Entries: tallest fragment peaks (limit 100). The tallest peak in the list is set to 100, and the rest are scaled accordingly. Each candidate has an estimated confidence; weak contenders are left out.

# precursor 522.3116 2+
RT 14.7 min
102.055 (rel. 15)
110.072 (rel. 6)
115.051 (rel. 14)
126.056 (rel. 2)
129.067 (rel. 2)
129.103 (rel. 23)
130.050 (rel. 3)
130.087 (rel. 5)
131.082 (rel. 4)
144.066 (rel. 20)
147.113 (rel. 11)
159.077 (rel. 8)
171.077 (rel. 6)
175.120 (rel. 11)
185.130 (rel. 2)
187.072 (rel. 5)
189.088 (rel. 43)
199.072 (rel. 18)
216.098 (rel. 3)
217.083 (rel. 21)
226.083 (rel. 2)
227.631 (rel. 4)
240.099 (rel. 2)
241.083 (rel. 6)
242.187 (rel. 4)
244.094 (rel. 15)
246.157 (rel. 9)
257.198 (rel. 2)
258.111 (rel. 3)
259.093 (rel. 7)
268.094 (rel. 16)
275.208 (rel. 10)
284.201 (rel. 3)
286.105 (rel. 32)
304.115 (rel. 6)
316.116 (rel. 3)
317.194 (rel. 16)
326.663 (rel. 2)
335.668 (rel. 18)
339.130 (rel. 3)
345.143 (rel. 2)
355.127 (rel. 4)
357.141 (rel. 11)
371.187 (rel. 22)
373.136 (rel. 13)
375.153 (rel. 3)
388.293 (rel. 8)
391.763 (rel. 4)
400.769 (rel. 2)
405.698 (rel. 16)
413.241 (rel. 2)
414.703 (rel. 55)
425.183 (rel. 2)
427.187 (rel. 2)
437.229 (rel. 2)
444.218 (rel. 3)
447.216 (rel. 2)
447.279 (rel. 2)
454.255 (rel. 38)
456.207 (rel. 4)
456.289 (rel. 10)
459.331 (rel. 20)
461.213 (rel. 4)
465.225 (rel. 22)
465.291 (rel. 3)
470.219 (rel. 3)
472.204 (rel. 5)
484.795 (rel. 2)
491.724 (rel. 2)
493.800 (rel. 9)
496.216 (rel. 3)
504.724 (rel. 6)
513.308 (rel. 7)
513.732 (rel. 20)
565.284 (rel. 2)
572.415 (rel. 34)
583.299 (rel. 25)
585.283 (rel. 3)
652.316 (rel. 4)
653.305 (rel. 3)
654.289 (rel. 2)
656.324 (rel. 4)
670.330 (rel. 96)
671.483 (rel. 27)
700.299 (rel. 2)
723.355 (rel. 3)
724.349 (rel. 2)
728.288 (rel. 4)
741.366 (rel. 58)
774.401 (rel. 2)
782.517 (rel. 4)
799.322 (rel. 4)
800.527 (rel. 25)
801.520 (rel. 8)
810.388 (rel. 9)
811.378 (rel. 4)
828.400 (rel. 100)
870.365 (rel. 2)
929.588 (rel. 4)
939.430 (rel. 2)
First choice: GGEEVLALKK - 99%
Formula: C46H82N12O15 | Theoretical neutral mass: 1042.6023 Da | Precursor error: +6.1 ppm | Intensity explained: 25% | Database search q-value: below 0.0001 | Protein match: uroporphyrinogen-III C-methyltransferase (cobA, Q6LYM4) | Residues: 95-104 | Organism: Methanococcus maripaludis | Order not fixed by the main ion series: none
Ions assigned:
| m/z | ion |
|---|---|
| 102.06 | imm. E |
| 115.05 | b2 |
| 129.10 | y1-H2O |
| 130.09 | y1-NH3 |
| 147.11 | y1 |
| 216.10 | a3 |
| 226.08 | b3-H2O |
| 244.09 | b3 |
| 257.20 | y2-H2O |
| 275.21 | y2 |
| 316.12 | int(GEE) |
| 345.14 | a4 |
| 355.13 | b4-H2O |
| 373.14 | b4 |
| 388.29 | y3 |
| 391.76 | y7-H2O 2+ |
| 400.77 | y7 2+ |
| 413.24 | int(EVLA) |
| 459.33 | y4 |
| 465.29 | y8 2+ |
| 472.20 | b5 |
| 484.80 | y9-H2O 2+ |
| 493.80 | y9 2+ |
| 513.31 | precursor-H2O 2+ |
| 572.42 | y5 |
| 656.32 | b7 |
| 671.48 | y6 |
| 782.52 | y7-H2O |
| 800.53 | y7 |

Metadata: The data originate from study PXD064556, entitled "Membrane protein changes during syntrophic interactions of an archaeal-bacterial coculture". The study covers Nitratidesulfovibrio vulgaris str. Hildenborough and Methanococcus maripaludis S2. The sample: material: whole cells; medium: CCMA medium, anaerobic, 37 °C; time: stationary phase. Proteolytic enzyme: trypsin. Which instrument and fragmentation? Orbitrap Exploris 480 and HCD.